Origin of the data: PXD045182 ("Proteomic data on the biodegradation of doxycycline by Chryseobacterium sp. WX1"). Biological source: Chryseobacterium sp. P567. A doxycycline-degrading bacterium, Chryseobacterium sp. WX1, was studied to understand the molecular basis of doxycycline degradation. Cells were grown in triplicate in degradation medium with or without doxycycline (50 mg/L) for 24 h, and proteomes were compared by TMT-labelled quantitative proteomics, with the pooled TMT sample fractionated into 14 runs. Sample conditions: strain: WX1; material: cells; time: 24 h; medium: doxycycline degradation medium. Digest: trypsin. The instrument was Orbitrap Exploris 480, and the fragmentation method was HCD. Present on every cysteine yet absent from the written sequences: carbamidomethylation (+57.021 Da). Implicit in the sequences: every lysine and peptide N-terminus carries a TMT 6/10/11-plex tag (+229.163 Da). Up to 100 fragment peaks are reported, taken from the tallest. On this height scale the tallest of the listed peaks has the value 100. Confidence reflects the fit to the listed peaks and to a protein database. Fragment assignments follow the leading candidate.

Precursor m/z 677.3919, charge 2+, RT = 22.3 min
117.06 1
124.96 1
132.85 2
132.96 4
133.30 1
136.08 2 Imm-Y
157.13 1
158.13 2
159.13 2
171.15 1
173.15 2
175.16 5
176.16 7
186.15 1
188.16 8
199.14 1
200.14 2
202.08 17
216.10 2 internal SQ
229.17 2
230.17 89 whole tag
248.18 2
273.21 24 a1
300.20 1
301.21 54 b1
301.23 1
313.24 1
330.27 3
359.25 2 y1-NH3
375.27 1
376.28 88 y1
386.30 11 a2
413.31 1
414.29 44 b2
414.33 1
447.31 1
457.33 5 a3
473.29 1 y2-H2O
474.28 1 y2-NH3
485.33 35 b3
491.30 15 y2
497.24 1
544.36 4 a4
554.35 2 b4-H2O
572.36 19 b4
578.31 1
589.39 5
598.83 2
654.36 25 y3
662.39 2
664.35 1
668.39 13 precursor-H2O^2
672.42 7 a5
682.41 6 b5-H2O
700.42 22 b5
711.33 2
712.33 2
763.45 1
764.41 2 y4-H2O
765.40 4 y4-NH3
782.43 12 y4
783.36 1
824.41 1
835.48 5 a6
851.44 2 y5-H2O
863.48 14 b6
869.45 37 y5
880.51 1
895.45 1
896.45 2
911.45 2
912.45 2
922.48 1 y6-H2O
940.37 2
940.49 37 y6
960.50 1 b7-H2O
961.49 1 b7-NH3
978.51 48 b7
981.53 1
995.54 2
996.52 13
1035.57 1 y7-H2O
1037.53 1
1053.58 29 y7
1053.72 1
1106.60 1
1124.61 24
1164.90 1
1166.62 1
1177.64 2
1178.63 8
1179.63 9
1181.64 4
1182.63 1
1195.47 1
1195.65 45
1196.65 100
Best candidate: ALASQYDK - 99%
Modifications: only the fixed ones | Formula: C55[13C]8H102N12[15N]2O18 | Mass error: -1.0 ppm | Matched intensity: 67% | Bonds covered: 7 of 7 | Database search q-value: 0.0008 | Observed mass: 1352.769 Da | Order not fixed by the main ion series: none